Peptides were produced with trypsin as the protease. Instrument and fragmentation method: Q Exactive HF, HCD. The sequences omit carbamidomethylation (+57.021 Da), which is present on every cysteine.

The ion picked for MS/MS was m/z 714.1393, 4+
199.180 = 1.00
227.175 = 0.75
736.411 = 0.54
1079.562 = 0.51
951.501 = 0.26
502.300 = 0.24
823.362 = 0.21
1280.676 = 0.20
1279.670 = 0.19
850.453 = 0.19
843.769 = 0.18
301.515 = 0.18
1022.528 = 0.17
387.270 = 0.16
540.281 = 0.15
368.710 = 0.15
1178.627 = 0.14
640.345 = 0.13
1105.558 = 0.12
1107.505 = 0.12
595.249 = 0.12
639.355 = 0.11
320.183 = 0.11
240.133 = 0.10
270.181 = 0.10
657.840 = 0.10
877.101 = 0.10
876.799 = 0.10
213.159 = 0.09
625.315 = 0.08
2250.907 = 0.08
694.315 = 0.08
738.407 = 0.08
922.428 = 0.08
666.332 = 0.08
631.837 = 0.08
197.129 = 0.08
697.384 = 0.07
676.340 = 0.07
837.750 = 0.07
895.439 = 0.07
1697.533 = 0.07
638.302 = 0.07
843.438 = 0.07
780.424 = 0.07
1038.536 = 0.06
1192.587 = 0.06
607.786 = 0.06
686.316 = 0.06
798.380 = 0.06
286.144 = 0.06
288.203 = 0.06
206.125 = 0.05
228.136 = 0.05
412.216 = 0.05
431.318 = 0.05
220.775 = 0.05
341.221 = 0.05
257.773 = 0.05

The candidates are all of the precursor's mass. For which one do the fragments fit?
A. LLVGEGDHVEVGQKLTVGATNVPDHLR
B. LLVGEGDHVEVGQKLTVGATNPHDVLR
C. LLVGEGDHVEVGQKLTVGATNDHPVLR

Answer B: LLVGEGDHVEVGQKLTVGATNPHDVLR. Matched fragment ions of the b and y series: 13 for A, 17 for B and 14 for C.

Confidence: confident
Fragment assignments:
  199.180 a2
  213.159 int LV
  227.175 b2
  228.136 int VGA
  270.181 int LVG
  288.203 y2
  320.183 y5²⁺
  368.710 y6²⁺
  387.270 y3
  502.300 y4
  540.281 y10²⁺
  631.837 y12-NH3²⁺
  639.355 y5
  640.345 y12²⁺
  736.411 y6
  843.438 y24³⁺
  843.769 y24³⁺ 13C
  850.453 y7
  951.501 y8
  1022.528 y9
  1079.562 y10
  1178.627 y11
  1279.670 y12
  1280.676 y12 13C